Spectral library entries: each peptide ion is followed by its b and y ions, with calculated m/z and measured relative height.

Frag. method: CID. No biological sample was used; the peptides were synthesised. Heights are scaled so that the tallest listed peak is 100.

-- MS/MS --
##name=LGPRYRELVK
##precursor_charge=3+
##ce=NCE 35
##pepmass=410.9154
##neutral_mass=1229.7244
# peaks
147.113 : 6 [y1]
372.219 : 3 [b6++]
436.741 : 8 [b7++]
493.283 : 24 [b8++]
530.817 : 6 [y8++]
542.817 : 100 [b9++]
559.327 : 5 [y9++]

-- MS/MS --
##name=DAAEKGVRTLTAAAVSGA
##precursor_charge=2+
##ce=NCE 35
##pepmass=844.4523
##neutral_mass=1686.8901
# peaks
258.108 : 4 [b3]
333.177 : 4 [y4]
387.151 : 9 [b4]
404.214 : 5 [y5]
475.251 : 6 [y6]
509.288 : 4 [y11++]
515.246 : 6 [b5]
521.288 : 3 [b10++]
546.288 : 6 [y7]
558.822 : 3 [y12++]
571.812 : 7 [b11++]
572.267 : 9 [b6]
587.333 : 2 [y13++]
607.330 : 11 [b12++]
642.849 : 38 [b13++]
647.336 : 12 [y8]
651.380 : 10 [y14++]
671.336 : 21 [b7]
678.367 : 100 [b14++]
715.902 : 8 [y15++]
727.902 : 84 [b15++]
751.420 : 9 [y16++]
760.420 : 7 [y9]
771.418 : 68 [b16++]
786.939 : 51 [y17++]
799.928 : 21 [b17++]
827.437 : 21 [b8]
861.468 : 1 [y10]
928.485 : 7 [b9]
1017.569 : 21 [y11]
1041.569 : 25 [b10]
1116.637 : 7 [y12]
1142.616 : 14 [b11]
1173.659 : 31 [y13]
1213.654 : 33 [b12]
1284.691 : 28 [b13]
1301.754 : 5 [y14]
1355.728 : 21 [b14]
1430.796 : 1 [y15]
1454.796 : 6 [b15]

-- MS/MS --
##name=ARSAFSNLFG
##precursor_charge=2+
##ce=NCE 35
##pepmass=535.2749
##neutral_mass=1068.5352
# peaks
223.108 : 23 [y2]
228.146 : 1 [b2]
336.192 : 2 [y3]
386.215 : 2 [b4]
424.225 : 16 [b8++]
450.235 : 1 [y4]
497.759 : 100 [b9++]
620.315 : 2 [b6]
734.358 : 5 [b7]
842.404 : 1 [y8]
847.442 : 46 [b8]

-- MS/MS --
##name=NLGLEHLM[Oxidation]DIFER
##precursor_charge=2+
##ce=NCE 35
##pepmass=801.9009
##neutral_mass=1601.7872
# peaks
228.134 : 3 [b2]
285.156 : 17 [b3]
304.162 : 4 [y2]
398.240 : 7 [b4]
413.692 : 2 [y6++]
451.230 : 24 [y3]
527.282 : 9 [b5]
538.763 : 13 [y8++]
564.314 : 85 [y4]
603.285 : 7 [y9++]
659.827 : 16 [y10++]
664.341 : 27 [b6]
679.341 : 26 [y5]
688.337 : 100 [y11++]
714.845 : 1 [b12++]
744.879 : 28 [y12++]
777.425 : 33 [b7]
826.376 : 31 [y6]
924.461 : 8 [b8]
939.460 : 40 [y7]
1039.488 : 48 [b9]
1076.519 : 67 [y8]
1152.572 : 16 [b10]
1205.562 : 42 [y9]
1299.640 : 6 [b11]
1318.646 : 6 [y10]
1375.667 : 13 [y11]
1428.683 : 10 [b12]

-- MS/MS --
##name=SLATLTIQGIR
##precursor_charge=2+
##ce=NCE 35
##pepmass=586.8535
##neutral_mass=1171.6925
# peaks
175.119 : 7 [y1]
201.123 : 10 [b2]
272.160 : 8 [b3]
288.203 : 10 [y2]
344.211 : 2 [y6++]
345.224 : 61 [y3]
373.208 : 14 [b4]
400.753 : 5 [y7++]
451.277 : 9 [y8++]
473.283 : 60 [y4]
486.292 : 54 [b5]
543.338 : 20 [y10++]
687.415 : 100 [y6]
700.424 : 16 [b7]
800.499 : 33 [y7]
828.483 : 28 [b8]
885.504 : 10 [b9]
901.547 : 29 [y8]
972.584 : 31 [y9]
998.588 : 20 [b10]

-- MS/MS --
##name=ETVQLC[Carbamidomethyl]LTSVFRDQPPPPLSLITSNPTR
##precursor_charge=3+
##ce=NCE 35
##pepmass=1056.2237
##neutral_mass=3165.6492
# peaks
373.219 : 2 [y3]
487.262 : 1 [y4]
571.309 : 2 [b5]
574.294 : 3 [y5]
599.843 : 2 [y11++]
648.370 : 20 [y12++]
675.342 : 7 [y6]
696.896 : 13 [y13++]
717.874 : 1 [b12++]
731.339 : 1 [b6]
745.422 : 100 [y14++]
775.388 : 2 [b13++]
788.426 : 6 [y7]
809.452 : 2 [y15++]
839.417 : 11 [b14++]
844.423 : 2 [b7]
866.965 : 3 [y16++]
887.943 : 6 [b15++]
901.510 : 4 [y8]
936.470 : 5 [b16++]
945.016 : 8 [y17++]
945.471 : 10 [b8]
984.996 : 7 [b17++]
988.542 : 5 [y9]
1018.550 : 22 [y18++]
1032.503 : 5 [b9]
1033.522 : 5 [b18++]
1068.084 : 5 [y19++]
1101.626 : 2 [y10]
1111.600 : 14 [y20++]
1131.571 : 3 [b10]
1162.124 : 15 [y21++]
1190.122 : 2 [b21++]
1198.679 : 5 [y11]
1218.666 : 4 [y22++]
1246.665 : 5 [b22++]
1278.640 : 3 [b11]
1295.732 : 11 [y12]
1297.188 : 4 [b23++]
1298.681 : 22 [y23++]
1340.704 : 1 [b24++]
1355.223 : 13 [y24++]
1392.785 : 28 [y13]
1397.726 : 3 [b25++]
1419.253 : 5 [y25++]
1434.741 : 3 [b12]
1446.252 : 1 [b26++]
1468.787 : 1 [y26++]
1489.837 : 17 [y14]
1496.776 : 3 [b27++]
1549.768 : 2 [b13]
1677.827 : 21 [b14]

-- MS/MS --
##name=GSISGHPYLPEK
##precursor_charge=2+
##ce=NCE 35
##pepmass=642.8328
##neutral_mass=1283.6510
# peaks
258.145 : 4 [b3]
276.155 : 3 [y2]
345.177 : 2 [b4]
373.208 : 54 [y3]
400.190 : 2 [b8++]
402.198 : 1 [b5]
442.237 : 5 [y7++]
470.748 : 4 [y8++]
486.292 : 10 [y4]
505.259 : 3 [b10++]
514.264 : 23 [y9++]
539.257 : 44 [b6]
569.780 : 1 [b11++]
570.806 : 19 [y10++]
614.322 : 5 [y11++]
649.356 : 3 [y5]
746.408 : 100 [y6]
799.373 : 10 [b8]
883.467 : 13 [y7]
912.457 : 80 [b9]
940.489 : 22 [y8]
1009.510 : 9 [b10]
1027.521 : 24 [y9]
1138.553 : 18 [b11]
1140.605 : 2 [y10]

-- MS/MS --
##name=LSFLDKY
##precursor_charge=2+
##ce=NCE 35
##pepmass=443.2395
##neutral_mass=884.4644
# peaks
182.081 : 14 [y1]
201.123 : 34 [b2]
310.176 : 5 [y2]
343.181 : 24 [y5++]
348.192 : 7 [b3]
352.703 : 1 [b6++]
386.697 : 1 [y6++]
425.203 : 36 [y3]
461.276 : 6 [b4]
538.287 : 29 [y4]
576.303 : 7 [b5]
685.356 : 100 [y5]
704.398 : 18 [b6]
772.388 : 22 [y6]